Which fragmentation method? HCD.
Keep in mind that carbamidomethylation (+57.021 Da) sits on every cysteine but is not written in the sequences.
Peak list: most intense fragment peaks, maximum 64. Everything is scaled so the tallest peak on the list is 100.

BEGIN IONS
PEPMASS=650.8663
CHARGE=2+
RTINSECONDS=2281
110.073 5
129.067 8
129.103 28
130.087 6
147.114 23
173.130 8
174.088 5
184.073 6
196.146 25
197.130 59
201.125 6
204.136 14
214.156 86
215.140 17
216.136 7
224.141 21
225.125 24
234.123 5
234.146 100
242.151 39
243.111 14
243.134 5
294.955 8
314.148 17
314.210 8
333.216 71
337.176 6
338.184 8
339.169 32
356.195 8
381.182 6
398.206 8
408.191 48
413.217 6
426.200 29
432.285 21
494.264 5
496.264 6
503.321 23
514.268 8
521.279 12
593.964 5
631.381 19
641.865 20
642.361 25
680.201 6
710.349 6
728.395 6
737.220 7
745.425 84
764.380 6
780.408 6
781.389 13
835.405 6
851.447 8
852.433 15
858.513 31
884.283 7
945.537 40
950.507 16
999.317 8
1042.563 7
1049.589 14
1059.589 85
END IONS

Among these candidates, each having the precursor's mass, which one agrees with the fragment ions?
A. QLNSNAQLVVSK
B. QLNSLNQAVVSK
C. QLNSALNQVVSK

Answer: B

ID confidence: 99%
Matched peaks: 147.114 is y1+, 234.146 is y2+, 333.216 is y3+, 432.285 is y4+, 503.321 is y5+, 631.381 is y6+, 745.425 is y7+, 858.513 is y8+, 945.537 is y9+, 1059.589 is y10+, 242.151 is b2+, 356.195 is b3+, 129.103 is y1-H2O+, 130.087 is y1-NH3+, 216.136 is y2-H2O+, 728.395 is y7-NH3+, 1042.563 is y10-NH3+, 224.141 is b2-H2O+, 225.125 is b2-NH3+, 338.184 is b3-H2O+, 339.169 is b3-NH3+, 426.200 is b4-NH3+, 780.408 is b7-H2O+, 781.389 is b7-NH3+, 851.447 is b8-H2O+, 852.433 is b8-NH3+, 950.507 is b9-H2O+, 1049.589 is b10-H2O+, 214.156 is a2+, 641.865 is precursor-H2O++, 642.361 is precursor-NH3++, 173.130 is internal SL-CO, 201.125 is internal SL, 243.111 is internal NQ, 314.148 is internal NQA, 413.217 is internal NQAV